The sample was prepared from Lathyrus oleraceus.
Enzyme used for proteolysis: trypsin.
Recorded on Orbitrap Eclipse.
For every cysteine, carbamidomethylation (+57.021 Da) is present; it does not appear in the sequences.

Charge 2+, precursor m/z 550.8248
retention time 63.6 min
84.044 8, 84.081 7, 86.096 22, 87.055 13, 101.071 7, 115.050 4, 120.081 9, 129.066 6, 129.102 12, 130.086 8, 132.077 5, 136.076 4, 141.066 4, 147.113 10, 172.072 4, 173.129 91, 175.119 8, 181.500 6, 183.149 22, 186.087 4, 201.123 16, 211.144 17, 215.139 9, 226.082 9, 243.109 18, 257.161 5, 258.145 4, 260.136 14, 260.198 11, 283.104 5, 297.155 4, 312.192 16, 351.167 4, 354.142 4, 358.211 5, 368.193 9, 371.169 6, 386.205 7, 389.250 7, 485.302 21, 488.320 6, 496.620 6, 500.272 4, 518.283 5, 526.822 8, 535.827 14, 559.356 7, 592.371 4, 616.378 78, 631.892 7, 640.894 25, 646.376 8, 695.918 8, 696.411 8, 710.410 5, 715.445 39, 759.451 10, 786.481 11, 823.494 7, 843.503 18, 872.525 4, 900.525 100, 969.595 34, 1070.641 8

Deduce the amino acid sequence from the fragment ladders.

The precursor's neutral mass is 1099.635 Da, given m/z 550.8248 and charge 2+.

Take water plus a proton (19.018) as the start and read the y series from the C-terminus:
y1 175.119: +156.101 = R
y3 389.250: +214.131 = tentatively L/I + T, order unknown
y4 488.320: +99.070 = V
y5 559.356: +71.036 = A
y6 616.378: +57.022 = G
y7 715.445: +99.067 = V
y8 786.481: +71.036 = A
y9 843.503: +57.022 = G
y10 900.525: +57.022 = G
Interval from the last y ion to the full peptide (MH+): 200.12 = tentatively L/I + S, or T + V, order unknown

The b series is read from the N-terminus and starts from a proton (1.007):
b2 201.123: +200.116 = tentatively L/I + S, or T + V, order unknown
b3 258.145: +57.022 = G
b ion 386.205: +128.060 = tentatively Q, or A + G, order unknown

That gives {200.116}GGAVGAV{214.131}R; these steps do not settle the rest.

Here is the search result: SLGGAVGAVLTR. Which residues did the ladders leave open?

SL accounts for the 200.116 gap (calc. 200.116).
LT accounts for the 214.131 gap (calc. 214.132).
The peptide's calculated mass is 1099.635 Da.

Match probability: 99%
Fragment ions: imm(L/I) at 86.10 | internal GG-CO at 87.06 | internal GG at 115.05 | a2+ at 173.13 | y1+ at 175.12 | internal GGA at 186.09 | b2+ at 201.12 | internal LT at 215.14 | b3+ at 258.15 | b4-H2O+ at 297.16 | a5+ at 358.21 | b5-H2O+ at 368.19 | b5+ at 386.21 | y3+ at 389.25 | y4+ at 488.32 | y5+ at 559.36 | y6+ at 616.38 | y7+ at 715.45 | y8+ at 786.48 | y9+ at 843.50 | y10+ at 900.53
Further peaks fit a co-eluting peptide: AGNQPLTPLLKEEIK [z=3] - b2+ at 129.07 | y1+ at 147.11 | b3+ at 243.11 | y2+ at 260.20 | b4+ at 371.17 | y4+ at 518.28 | y5+ at 646.38 | y8+ at 969.60 | y9+ at 1070.64